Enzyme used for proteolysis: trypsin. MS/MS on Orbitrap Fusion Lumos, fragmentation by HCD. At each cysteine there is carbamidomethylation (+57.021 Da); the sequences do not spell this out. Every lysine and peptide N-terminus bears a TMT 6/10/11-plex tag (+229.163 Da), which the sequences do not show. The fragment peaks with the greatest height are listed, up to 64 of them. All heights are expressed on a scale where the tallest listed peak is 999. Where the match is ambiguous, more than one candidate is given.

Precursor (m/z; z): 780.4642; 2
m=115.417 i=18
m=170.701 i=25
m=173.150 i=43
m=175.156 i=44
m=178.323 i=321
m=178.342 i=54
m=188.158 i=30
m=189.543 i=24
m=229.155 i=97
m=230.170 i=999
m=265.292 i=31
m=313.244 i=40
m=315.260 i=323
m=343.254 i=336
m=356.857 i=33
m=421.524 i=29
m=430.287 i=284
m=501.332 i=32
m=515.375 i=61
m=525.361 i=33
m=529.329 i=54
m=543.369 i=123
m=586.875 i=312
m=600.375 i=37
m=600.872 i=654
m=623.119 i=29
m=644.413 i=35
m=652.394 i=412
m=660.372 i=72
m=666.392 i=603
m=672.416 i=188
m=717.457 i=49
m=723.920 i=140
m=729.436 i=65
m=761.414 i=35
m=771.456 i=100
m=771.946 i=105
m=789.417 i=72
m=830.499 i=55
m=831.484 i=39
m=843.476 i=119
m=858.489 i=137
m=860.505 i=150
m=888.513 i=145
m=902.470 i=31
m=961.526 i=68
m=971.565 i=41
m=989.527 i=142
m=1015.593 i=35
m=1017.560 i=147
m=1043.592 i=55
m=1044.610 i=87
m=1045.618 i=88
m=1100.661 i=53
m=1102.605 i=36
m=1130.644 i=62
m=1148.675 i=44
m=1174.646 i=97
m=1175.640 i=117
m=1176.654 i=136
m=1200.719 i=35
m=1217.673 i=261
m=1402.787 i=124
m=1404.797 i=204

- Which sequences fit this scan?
  ISIEGNKMPL - almost certain

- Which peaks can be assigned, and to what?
  y2 = 229.155; whole tag = 230.170; a1 = 315.260; b1 = 343.254; b2 = 430.287; a3 = 515.375; b3-H2O = 525.361; int(GNK) = 529.329; b3 = 543.369; b7^2+ = 600.872; int(GNKM) = 660.372; b8^2+ = 666.392; b4 = 672.416; y4 = 717.457; b5 = 729.436; parent-H2O^2+ = 771.456; parent-NH3^2+ = 771.946; y5 = 831.484; b6 = 843.476; y6 = 888.513; y7 = 1017.560; y8 = 1130.644; b7 = 1200.719; y9 = 1217.673

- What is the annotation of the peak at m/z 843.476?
  m/z 843.476 represents b6, namely the first 6 residues (ISIEGN), charge 1+.

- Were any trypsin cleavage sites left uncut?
  1, after K7.